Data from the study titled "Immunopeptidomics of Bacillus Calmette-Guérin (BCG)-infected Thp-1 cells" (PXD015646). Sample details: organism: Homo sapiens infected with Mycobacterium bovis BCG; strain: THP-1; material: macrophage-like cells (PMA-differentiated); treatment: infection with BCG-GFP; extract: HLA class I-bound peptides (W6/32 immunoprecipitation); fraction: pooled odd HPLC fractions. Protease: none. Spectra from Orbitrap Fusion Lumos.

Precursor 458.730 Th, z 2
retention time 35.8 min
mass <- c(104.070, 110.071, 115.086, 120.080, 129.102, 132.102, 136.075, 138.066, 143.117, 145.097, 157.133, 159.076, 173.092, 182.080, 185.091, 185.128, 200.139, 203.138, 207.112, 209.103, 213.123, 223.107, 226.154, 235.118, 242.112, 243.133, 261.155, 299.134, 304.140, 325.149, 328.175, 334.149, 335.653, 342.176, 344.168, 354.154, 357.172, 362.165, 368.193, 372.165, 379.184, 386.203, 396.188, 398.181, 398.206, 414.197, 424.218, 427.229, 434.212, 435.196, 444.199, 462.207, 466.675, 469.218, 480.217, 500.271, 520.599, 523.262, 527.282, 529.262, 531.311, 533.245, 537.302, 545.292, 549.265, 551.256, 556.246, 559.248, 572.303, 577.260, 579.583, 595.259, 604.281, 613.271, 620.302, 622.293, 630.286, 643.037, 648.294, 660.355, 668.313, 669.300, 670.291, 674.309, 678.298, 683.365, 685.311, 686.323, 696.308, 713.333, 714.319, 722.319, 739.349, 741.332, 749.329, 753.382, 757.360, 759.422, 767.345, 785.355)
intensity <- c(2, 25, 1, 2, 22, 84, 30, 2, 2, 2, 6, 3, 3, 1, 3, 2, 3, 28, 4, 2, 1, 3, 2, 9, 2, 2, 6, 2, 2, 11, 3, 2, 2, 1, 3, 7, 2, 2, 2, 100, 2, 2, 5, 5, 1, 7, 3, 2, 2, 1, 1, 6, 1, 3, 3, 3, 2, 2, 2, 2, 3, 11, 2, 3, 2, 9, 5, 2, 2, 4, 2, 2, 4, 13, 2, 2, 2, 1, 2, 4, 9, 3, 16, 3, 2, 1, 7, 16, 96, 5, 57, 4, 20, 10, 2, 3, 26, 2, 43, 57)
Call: YAHPSGTAL - near certain
Elemental formula: C41H61N11O13
Theoretical neutral mass: 915.4450 Da
Bond coverage: 7 of 8
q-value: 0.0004
Source protein: Actin filament-associated protein 1 (AFAP1, Q8N556)
Residues: 491-499
Measured neutral mass: 915.445 Da
Order not fixed by the main ion series: A2-H3
Fragment assignments:
- b3, 372.165
- b7-18, 696.308
- y1, 132.102
- b8, 785.355
- b7, 714.319
- b8-18, 767.345
- Y immonium, 136.075
- y2, 203.138
- a8, 757.360
- H immonium, 110.071
- a7, 686.323
- b6, 613.271
- internal HP, 235.118
- internal PSGTA, 414.197
- b3-18, 354.154
- b5, 556.246
- a2, 207.112
- internal GT, 159.076
- y6, 545.292
- y8, 753.382
- a3, 344.168
- b4, 469.218
- internal PS, 185.091
- internal TA, 173.092
- internal TA-28, 145.097
- internal AH, 209.103
- b6-18, 595.259
- y6-18, 527.282
- internal PSG, 242.112
- y2-18, 185.128
- y8-18^2, 368.193